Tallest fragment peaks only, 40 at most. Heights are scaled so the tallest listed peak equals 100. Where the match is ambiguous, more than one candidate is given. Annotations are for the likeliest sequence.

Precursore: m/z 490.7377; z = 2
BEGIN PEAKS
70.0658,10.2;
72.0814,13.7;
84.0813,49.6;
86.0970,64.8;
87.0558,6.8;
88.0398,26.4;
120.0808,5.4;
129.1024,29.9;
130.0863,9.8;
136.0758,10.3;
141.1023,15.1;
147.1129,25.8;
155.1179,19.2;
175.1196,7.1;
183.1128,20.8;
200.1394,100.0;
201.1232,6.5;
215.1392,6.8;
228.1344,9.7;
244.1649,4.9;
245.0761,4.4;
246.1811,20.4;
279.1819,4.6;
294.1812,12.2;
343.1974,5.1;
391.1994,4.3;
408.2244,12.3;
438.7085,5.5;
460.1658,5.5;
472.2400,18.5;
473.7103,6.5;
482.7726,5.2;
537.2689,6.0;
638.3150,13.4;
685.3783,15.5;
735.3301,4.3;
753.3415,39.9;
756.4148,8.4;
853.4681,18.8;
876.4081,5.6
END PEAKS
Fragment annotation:
147.1129  y1
294.1812  y2
408.2244  y3
537.2689  y4
638.3150  y5
753.3415  y6
228.1344  b2
129.1024  y1-H2O
130.0863  y1-NH3
391.1994  y3-NH3
735.3301  y6-H2O
87.0558  a1
200.1394  a2
460.1658  int DTEN
84.0813  immonium K-NH3
86.0970  immonium L/I
88.0398  immonium D
120.0808  immonium F
Top candidate: NIDTENFK - 99%
Modified residues: none | Molecular formula: C42H65N11O16 | Calculated mass: 979.4611 Da | Error: -0.2 ppm | Explained intensity: 65% | Bonds covered: 6 of 7 | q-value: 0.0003 | Observed mass: 979.461 Da

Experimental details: Species of origin: Segatella baroniae B14. Sample conditions: strain: B14; material: cells; medium: M2-B. Digestion of the proteins employed trypsin. Precursors were fragmented using HCD; instrument: Q Exactive HF.